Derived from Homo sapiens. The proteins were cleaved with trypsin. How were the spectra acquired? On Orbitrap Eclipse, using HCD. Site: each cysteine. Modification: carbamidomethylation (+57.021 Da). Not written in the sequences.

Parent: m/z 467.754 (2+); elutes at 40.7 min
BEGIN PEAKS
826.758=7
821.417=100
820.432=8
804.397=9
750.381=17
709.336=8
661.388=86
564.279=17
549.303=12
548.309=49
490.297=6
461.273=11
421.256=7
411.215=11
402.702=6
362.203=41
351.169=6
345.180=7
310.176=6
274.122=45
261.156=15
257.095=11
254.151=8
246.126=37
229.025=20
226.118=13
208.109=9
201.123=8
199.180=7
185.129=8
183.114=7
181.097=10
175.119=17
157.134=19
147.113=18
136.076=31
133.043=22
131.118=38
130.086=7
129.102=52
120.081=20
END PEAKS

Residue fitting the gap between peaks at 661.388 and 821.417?
The difference is 160.029, which corresponds to cysteine (C) with carbamidomethylation, residue mass 160.031.

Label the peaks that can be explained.
y1: 147.113
y2: 261.156
y3: 362.203
y4: 461.273
y5: 548.309
y6: 661.388
y7: 821.417
y7++: 411.215
b2: 274.122
y1-H2O: 129.102
y1-NH3: 130.086
y3-NH3: 345.180
y7-NH3: 804.397
y7-NH3++: 402.702
a2: 246.126
internal LS-H2O: 183.114
internal LS: 201.123
imm(C(cam)): 133.043

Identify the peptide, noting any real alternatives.
ICLSVTNK (almost certain, 99%)